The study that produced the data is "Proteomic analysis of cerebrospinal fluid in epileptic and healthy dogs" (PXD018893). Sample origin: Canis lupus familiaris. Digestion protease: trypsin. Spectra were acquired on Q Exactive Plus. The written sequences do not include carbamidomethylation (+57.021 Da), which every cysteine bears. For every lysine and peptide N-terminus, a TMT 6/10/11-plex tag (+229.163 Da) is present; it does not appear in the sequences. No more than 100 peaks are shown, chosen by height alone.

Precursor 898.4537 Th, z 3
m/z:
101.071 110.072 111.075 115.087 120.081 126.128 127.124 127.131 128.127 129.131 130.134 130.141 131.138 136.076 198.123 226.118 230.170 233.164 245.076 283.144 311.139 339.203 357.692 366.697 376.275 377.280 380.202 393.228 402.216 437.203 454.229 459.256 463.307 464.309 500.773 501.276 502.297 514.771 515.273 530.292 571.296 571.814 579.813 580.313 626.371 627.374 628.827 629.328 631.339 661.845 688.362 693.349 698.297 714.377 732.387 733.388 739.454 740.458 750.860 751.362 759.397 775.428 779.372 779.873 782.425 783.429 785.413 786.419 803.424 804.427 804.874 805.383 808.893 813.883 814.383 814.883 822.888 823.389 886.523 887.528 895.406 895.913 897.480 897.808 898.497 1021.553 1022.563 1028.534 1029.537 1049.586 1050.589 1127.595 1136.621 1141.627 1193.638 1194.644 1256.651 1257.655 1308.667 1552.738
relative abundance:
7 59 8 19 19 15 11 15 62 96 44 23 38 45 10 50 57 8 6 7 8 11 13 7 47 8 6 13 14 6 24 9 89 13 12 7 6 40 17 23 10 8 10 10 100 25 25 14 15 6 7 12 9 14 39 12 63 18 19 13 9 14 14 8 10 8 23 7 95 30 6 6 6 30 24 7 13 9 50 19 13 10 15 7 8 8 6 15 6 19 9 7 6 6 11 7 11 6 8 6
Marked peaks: 376.275 y1 +K, 463.307 y2 +S, 626.371 y3 +Y, 739.454 y4 +L, 886.523 y5 +F, 1049.586 y6 +Y, 1136.621 y7 +S, 1193.638 y8 +G, 1308.667 y9 +D, 1552.738 y11 +DE, 530.292 b2 +YH, 631.339 b3 +T, 732.387 b4 +T, 366.697 b4^2, 803.424 b5 +A, 402.216 b5^2, 1028.534 b7 +PQ, 514.771 b7^2, 1141.627 b8 +L, 1256.651 b9 +D, 628.827 b9^2, 693.349 b10^2 +E, 750.860 b11^2 +D, 779.372 b12^2 +G, 822.888 b13^2 +S, 714.377 b4-H2O, 357.692 b4-H2O^2, 785.413 b5-H2O, 813.883 b13-H2O^2, 895.406 b14-H2O^2, 502.297 a2, 775.428 a5, 198.123 int. PQ-CO, 226.118 int. PQ, 245.076 int. DE, 283.144 int. YF-CO, 311.139 int. YF, 339.203 int. PQL, 454.229 int. PQLD, 698.297 int. PQLDED, 101.071 imm Q, 110.072 imm H, 120.081 imm F, 136.076 imm Y, 230.170 tag ion, 126.128 reporter, 127.124 reporter, 127.131 reporter, 128.127 reporter, 129.131 reporter, 130.134 reporter, 130.141 reporter, 131.138 reporter, 111.075 imm H iso1, 377.280 y1 iso1, 464.309 y2 iso1, 515.273 b7^2 iso1, 627.374 y3 iso1, 629.328 b9^2 iso1, 733.388 b4 iso1, 740.458 y4 iso1, 751.362 b11^2 iso1, 779.873 b12^2 iso1, 786.419 b5-H2O iso1, 804.427 b5 iso1, 814.383 b13-H2O^2 iso1, 814.883 b13-H2O^2 iso2, 823.389 b13^2 iso1, 887.528 y5 iso1, 895.913 b14-H2O^2 iso1, 1029.537 b7 iso1, 1050.589 y6 iso1, 1194.644 y8 iso1, 1257.655 b9 iso1
Assignment: YHTTAPQLDEDGSYFLYSK
How sure: near certain, 99%
Modified residues: only the fixed ones; Chemical formula: C118[13C]8H183N25[15N]2O38; Mass error: -1.3 ppm; Explained intensity: 88%; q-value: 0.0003; Observed mass: 2692.339 Da; Residues the ladder does not order: Y1-H2, P6-Q7